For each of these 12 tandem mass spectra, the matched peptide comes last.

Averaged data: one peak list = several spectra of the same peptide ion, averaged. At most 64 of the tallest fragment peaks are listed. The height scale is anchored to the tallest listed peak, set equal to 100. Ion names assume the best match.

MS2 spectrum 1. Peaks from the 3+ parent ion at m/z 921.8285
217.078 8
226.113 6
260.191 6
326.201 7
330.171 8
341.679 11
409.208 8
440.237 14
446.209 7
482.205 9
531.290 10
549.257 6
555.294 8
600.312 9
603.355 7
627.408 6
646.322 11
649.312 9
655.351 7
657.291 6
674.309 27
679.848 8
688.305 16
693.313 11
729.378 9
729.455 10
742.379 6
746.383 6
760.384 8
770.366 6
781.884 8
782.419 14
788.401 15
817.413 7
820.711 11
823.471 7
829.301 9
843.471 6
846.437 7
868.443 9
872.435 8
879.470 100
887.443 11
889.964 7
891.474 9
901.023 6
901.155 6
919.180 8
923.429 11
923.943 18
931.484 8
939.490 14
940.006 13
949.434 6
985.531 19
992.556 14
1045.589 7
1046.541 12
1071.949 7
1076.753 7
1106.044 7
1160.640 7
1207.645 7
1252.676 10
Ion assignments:
226.11: int(PGA)
440.24: y9 2+
446.21: b4
555.29: y5
646.32: a6
657.29: b6-NH3
674.31: b6
770.37: b7-NH3
782.42: y8
846.44: y17 2+
868.44: b8-H2O
879.47: y9
889.96: y18 2+
939.49: y19 2+
940.01: y19 2+ M+1
985.53: b9
992.56: y10
1045.59: y21 2+
1207.65: y24-H2O 2+
Possible peptides:
  LM[+15.9949]ANDILVVSGDLVTDVLPGAVAATHR | 0.90
Modified residues: oxidation on M2; Elemental formula: C120H203N33O39S; Calculated monoisotopic mass: 2762.4637 Da; Backbone bonds with an ion: 9 of 26

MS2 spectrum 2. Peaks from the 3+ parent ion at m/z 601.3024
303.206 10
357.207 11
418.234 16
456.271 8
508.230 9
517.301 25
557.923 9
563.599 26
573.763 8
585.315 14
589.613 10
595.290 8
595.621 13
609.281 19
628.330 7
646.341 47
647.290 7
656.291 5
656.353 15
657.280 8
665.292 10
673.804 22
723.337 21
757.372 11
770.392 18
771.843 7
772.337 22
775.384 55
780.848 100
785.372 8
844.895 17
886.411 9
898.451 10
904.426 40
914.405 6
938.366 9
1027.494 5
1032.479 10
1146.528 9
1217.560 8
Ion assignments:
303.21: y2
357.21: b3
418.23: y3
456.27: b4
508.23: y8-NH3 2+
517.30: y4
563.60: y14 3+
573.76: y9 2+
585.32: b5
595.29: parent-H2O 3+
595.62: parent-NH3 3+
609.28: y10 2+
628.33: y5-H2O
646.34: y5
656.35: b6
665.29: y11-NH3 2+
673.80: y11 2+
723.34: y12 2+
757.37: y6-H2O
770.39: b7
771.84: y13-H2O 2+
772.34: y13-NH3 2+
775.38: y6
780.85: y13 2+
844.90: y14 2+
886.41: y7-H2O
898.45: b8
904.43: y7
1027.49: b9
1032.48: y8
1146.53: y9
1217.56: y10
Possible peptides:
  LKDVEANQEEEVDRK | 0.99
Modified residues: none; Elemental formula: C74H124N22O30; Calculated monoisotopic mass: 1800.8854 Da; Backbone bonds with an ion: 13 of 14

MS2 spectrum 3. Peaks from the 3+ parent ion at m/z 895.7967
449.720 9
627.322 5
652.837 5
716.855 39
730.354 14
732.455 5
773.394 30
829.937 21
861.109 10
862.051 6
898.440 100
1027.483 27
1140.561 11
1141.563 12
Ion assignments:
449.72: y8 2+
627.32: y11 2+
716.86: b12 2+
730.35: y6
732.46: b6
773.39: b13 2+
829.94: b14 2+
898.44: y8
1027.48: y9
1140.56: y10
1141.56: y10 M+1
Possible peptides:
  LLLTYKPEESEEILEPAPVEEEK | 0.90
Modified residues: none; Elemental formula: C121H193N25O43; Calculated monoisotopic mass: 2684.3684 Da; Backbone bonds with an ion: 6 of 22

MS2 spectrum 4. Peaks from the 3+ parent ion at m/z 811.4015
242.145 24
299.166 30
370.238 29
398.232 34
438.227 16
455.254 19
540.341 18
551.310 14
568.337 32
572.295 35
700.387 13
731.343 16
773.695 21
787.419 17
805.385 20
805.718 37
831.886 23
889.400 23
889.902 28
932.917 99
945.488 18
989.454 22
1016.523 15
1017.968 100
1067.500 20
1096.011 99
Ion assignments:
242.15: b2
299.17: b3
370.24: a4
398.23: b4
438.23: b5-NH3
455.25: b5
540.34: a6
551.31: b6-NH3
568.34: b6
572.30: y5
700.39: y6
773.70: y25 3+
787.42: y7
805.39: parent-H2O 3+
805.72: parent-NH3 3+
831.89: y18 2+
889.40: y19 2+
889.90: y19 2+ M+1
932.92: y20 2+
945.49: y9
989.45: y21 2+
1016.52: y10
1017.97: y22 2+
1067.50: y23 2+
1096.01: y24 2+
Possible peptides:
  LQGVGISDGSTSAAGDASASKPQEAK | 0.90
Modified residues: none; Elemental formula: C99H166N30O41; Calculated monoisotopic mass: 2431.1827 Da; Backbone bonds with an ion: 13 of 25

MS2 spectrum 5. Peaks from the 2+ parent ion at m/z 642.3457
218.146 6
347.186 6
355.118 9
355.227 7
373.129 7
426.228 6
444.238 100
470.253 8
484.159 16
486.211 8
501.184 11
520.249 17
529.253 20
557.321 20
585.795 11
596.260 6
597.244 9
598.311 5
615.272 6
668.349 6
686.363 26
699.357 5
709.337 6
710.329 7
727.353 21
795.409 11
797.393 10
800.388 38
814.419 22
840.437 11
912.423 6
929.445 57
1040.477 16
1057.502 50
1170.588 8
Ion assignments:
218.15: y2
347.19: y3
355.12: int(DQE-H2O)
355.23: b3
373.13: int(DQE)
426.23: y4-H2O
444.24: y4
470.25: b4
486.21: int(DQEI)
501.18: int(QDQE)
520.25: y9-H2O 2+
529.25: y9 2+
557.32: y5
585.80: y10 2+
598.31: b5
668.35: y6-H2O
686.36: y6
699.36: a6
709.34: b6-H2O
710.33: b6-NH3
727.35: b6
797.39: y7-NH3
814.42: y7
840.44: b7
912.42: y8-NH3
929.45: y8
1040.48: y9-NH3
1057.50: y9
1170.59: y10
Possible peptides:
  LLQDQEIPEAK | 0.99
Modified residues: none; Elemental formula: C56H94N14O20; Calculated monoisotopic mass: 1282.6769 Da; Backbone bonds with an ion: 9 of 10

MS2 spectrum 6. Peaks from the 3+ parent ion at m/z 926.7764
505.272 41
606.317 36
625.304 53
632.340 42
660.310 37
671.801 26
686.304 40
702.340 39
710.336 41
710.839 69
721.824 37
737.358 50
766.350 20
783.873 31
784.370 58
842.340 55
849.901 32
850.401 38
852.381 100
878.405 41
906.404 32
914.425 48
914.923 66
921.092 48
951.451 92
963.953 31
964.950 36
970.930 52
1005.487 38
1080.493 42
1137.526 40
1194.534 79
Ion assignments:
505.27: y4
606.32: y5
625.30: b11 2+
660.31: b12-NH3 2+
710.34: b13-H2O 2+
710.84: b13-NH3 2+
721.82: y12 2+
737.36: y6
783.87: b14-H2O 2+
784.37: b14-NH3 2+
849.90: b15 2+
850.40: b15 2+ M+1
852.38: y7
878.41: y15-H2O 2+
914.43: b16 2+
914.92: b16 2+ M+1
921.09: parent-NH3 3+
951.45: y8
963.95: b17 2+
1005.49: b9
1080.49: y9
1194.53: y10
Possible peptides:
  LKDSQNTFAMLSTFNEVDMTNLMK | 0.90
Modified residues: none; Elemental formula: C119H192N30O40S3; Calculated monoisotopic mass: 2777.3074 Da; Backbone bonds with an ion: 10 of 23

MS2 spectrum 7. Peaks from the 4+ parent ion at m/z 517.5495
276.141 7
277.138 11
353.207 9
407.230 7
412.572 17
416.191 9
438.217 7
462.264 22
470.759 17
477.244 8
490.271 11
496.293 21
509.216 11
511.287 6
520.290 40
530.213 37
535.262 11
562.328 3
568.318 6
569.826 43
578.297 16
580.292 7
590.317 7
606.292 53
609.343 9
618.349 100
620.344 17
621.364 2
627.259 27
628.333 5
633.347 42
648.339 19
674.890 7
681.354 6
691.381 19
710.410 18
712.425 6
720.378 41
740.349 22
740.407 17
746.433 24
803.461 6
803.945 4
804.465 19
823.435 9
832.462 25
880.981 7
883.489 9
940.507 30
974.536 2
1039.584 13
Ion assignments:
407.23: int(VGHL)
412.57: y11 3+
462.26: b5
470.76: y8 2+
490.27: int(PVVGH)
496.29: y4
520.29: y9 2+
535.26: int(PPGPW)
568.32: y15 3+
569.83: y10 2+
606.29: int(PPGPWA)
618.35: y11 2+
620.34: a6
633.35: y5
648.34: b6
674.89: y12 2+
710.41: y13 2+
746.43: y6
803.46: y14 2+
804.47: a8
832.46: b8
883.49: y7
940.51: y8
1039.58: y9
Possible peptides:
  LPPGPWALPVVGHLHHLAR | 0.99
Modified residues: none; Elemental formula: C99H151N29O20; Calculated monoisotopic mass: 2066.1690 Da; Backbone bonds with an ion: 12 of 18

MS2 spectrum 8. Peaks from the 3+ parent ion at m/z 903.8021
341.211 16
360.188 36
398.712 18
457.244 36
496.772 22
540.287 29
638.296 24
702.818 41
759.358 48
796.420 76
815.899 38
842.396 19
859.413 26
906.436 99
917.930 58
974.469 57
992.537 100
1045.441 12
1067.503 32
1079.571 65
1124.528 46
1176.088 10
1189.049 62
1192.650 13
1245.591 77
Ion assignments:
360.19: b3
398.71: y7 2+
457.24: b4
496.77: y9 2+
540.29: y10 2+
796.42: y7
842.40: b8
992.54: y9
1079.57: y10
1192.65: y11
Possible peptides:
  M[+15.9949]VLPGDNVTANFELISPVPLEPGQR | 0.90
Modified residues: oxidation on M1; Elemental formula: C120H193N31O38S; Calculated monoisotopic mass: 2708.3844 Da; Backbone bonds with an ion: 7 of 24

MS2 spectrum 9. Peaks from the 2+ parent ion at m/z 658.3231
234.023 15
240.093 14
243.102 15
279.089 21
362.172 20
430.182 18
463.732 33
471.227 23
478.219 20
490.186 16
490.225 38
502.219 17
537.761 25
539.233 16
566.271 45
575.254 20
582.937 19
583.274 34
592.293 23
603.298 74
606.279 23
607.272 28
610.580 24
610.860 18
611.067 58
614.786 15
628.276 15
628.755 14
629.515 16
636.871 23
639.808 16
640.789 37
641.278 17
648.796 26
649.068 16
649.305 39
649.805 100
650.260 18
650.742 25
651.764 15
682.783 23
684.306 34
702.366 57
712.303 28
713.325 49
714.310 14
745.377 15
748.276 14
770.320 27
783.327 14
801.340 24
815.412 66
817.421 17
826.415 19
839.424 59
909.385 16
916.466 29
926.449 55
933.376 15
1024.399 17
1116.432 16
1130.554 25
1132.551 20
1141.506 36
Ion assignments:
243.10: b3
463.73: y8 2+
471.23: int(FSHV)
490.23: y4
592.29: y11-H2O 2+
603.30: y5
649.31: parent-H2O 2+
649.81: parent-NH3 2+
702.37: y6
713.33: b7
826.42: b8
839.42: y7
926.45: y8
1130.55: y10
1141.51: b11
Possible peptides:
  NAGFSHVIAEDR | 0.99
Modified residues: none; Elemental formula: C56H86N18O19; Calculated monoisotopic mass: 1314.6317 Da; Backbone bonds with an ion: 8 of 11

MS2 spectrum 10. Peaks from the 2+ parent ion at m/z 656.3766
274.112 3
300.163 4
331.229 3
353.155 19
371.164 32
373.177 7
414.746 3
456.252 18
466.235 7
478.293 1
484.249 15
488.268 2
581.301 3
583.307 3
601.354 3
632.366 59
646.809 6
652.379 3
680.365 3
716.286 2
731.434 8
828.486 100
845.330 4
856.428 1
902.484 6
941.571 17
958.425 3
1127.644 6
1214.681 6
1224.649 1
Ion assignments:
274.11: int(SW)
300.16: int(WL)
331.23: y3
353.16: b3-H2O
371.16: b3
373.18: int(PGFA)
414.75: y8 2+
456.25: a4
466.24: b4-H2O
478.29: y4
484.25: b4
581.30: b5
632.37: y6
652.38: a6
680.37: b6
731.43: y7
828.49: y8
941.57: y9
1127.64: y10
1214.68: y11
Possible peptides:
  PSWLPVPGFALK | 0.99
Modified residues: none; Elemental formula: C66H98N14O14; Calculated monoisotopic mass: 1310.7387 Da; Backbone bonds with an ion: 8 of 11

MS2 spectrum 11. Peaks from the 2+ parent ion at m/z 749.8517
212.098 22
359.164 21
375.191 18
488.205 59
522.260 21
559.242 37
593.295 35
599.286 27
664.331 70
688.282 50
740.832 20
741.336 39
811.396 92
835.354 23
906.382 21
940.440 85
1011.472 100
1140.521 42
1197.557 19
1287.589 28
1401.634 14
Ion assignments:
212.10: b2
359.16: b3
375.19: y3
488.21: b4
522.26: y4
559.24: b5
593.30: y5
664.33: y6
688.28: b6
740.83: parent-H2O 2+
741.34: parent-NH3 2+
811.40: y7
835.35: b7
906.38: b8
940.44: y8
1011.47: y9
1140.52: y10
1287.59: y11
1401.63: y12
Possible peptides:
  PNFEAEFAAFAER | 0.99
Modified residues: none; Elemental formula: C69H95N17O21; Calculated monoisotopic mass: 1497.6888 Da; Backbone bonds with an ion: 10 of 12

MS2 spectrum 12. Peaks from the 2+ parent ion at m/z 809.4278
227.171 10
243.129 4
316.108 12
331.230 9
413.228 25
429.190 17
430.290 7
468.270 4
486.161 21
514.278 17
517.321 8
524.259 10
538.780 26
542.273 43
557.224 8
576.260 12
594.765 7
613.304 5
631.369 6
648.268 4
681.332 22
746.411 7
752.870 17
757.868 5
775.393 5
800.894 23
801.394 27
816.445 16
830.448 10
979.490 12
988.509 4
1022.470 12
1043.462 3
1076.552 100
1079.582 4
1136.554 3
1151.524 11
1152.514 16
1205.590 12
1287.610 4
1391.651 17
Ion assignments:
227.17: b2
316.11: int(GEE)
331.23: y3
413.23: b4
429.19: int(LGEE)
430.29: y4
514.28: a5
517.32: y5
524.26: b5-H2O
538.78: y10 2+
542.27: b5
631.37: y6
752.87: y14 2+
800.89: parent-NH3 2+
801.39: parent-NH3 2+ M+1
816.45: y8
979.49: y9
1076.55: y10
1205.59: y11
1287.61: b12
1391.65: y13
Possible peptides:
  LLGEEPYANNSVLAK | 0.99
Modified residues: none; Elemental formula: C72H116N18O24; Calculated monoisotopic mass: 1616.8410 Da; Backbone bonds with an ion: 10 of 14

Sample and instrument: organism=Zea mays. These are CID spectra.